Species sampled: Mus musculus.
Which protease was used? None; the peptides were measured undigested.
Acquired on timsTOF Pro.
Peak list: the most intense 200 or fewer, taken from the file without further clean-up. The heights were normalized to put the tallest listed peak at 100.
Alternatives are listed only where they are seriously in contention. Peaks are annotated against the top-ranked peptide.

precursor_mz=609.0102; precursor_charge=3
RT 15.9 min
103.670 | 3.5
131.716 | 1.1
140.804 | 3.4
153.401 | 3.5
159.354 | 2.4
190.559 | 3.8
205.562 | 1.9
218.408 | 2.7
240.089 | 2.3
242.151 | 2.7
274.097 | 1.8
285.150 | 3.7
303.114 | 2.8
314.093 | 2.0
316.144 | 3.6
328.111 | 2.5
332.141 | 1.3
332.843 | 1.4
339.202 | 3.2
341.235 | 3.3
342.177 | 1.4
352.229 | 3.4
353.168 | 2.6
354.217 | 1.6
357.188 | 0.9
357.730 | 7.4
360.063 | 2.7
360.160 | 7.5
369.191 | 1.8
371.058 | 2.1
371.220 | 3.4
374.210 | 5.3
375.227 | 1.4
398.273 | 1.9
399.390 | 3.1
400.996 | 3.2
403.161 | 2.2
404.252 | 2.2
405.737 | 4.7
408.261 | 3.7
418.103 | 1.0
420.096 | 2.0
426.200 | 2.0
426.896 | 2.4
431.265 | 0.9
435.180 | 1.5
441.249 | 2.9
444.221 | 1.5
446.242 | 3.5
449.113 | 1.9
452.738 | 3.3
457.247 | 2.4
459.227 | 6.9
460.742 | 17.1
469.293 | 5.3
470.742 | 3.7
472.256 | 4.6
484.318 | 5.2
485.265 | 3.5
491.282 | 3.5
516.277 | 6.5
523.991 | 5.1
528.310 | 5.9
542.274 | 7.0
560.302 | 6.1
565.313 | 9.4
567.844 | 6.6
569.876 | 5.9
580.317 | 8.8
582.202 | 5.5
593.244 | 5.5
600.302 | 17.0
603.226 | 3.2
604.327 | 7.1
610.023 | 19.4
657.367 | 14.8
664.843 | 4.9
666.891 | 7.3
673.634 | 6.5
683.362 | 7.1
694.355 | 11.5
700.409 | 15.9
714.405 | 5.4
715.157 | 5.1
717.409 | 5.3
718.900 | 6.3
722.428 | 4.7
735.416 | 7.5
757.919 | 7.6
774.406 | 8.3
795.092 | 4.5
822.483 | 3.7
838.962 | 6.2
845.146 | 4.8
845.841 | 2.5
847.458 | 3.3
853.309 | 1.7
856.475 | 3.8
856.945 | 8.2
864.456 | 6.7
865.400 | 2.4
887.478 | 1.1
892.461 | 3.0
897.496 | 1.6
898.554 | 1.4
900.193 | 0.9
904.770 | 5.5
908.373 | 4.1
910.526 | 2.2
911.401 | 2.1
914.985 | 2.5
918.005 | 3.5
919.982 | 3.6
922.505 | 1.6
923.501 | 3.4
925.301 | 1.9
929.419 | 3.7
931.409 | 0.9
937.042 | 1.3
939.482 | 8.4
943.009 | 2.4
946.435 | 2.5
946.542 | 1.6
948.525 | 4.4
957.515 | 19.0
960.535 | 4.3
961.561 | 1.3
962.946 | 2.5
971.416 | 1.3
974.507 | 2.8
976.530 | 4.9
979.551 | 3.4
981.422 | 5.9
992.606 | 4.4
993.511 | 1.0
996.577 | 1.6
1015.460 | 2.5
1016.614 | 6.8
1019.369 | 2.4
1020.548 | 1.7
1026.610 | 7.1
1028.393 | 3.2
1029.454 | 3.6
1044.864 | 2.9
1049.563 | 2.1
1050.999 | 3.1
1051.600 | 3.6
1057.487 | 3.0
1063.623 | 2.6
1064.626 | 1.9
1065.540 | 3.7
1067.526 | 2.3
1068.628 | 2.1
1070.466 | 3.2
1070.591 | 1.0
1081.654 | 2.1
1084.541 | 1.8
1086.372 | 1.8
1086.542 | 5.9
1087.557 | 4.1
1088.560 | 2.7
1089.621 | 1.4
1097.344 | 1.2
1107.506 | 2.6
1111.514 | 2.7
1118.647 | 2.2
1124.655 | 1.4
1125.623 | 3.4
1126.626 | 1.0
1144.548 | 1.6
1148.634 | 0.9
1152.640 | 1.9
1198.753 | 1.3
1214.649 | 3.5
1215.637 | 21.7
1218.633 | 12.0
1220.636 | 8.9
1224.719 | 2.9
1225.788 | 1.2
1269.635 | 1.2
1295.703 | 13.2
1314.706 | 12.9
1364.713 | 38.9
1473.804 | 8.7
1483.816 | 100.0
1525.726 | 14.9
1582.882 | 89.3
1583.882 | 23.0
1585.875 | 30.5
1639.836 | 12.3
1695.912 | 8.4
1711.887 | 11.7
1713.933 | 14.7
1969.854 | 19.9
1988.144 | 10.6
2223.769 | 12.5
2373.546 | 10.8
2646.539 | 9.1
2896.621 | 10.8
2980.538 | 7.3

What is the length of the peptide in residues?
16 amino acid residues.

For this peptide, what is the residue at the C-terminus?
The residue is phenylalanine (F).

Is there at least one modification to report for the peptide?
Modifications to report: none.

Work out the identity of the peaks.
360.160,y3
459.227,y4
700.409,y6
957.515,y8
1086.542,y9
1214.649,y10
657.367,y11 2+
1483.816,y13
1582.882,y14
856.475,y15 2+
1125.623,b10
939.482,y8-H2O
470.742,y8-NH3 2+
1295.703,y11-H2O
847.458,y15-H2O 2+
722.428,b7-NH3
979.551,b9-H2O
1585.875,b14-NH3
398.273,internal GIVK
1126.626,b10 13C
1583.882,y14 13C

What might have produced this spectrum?
LEVGIVKEEQLKVHGF - firm, 99%

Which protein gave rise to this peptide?
Eukaryotic translation initiation factor 1b (Eif1b, Q9CXU9), residues 98 to 113.

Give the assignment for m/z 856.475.
The m/z 856.475 peak is y15 2+, meaning the last 15 residues (EVGIVKEEQLKVHGF), charge 2+.

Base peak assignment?
That peak, m/z 1483.816, is y13: the last 13 residues (GIVKEEQLKVHGF), charge 1+.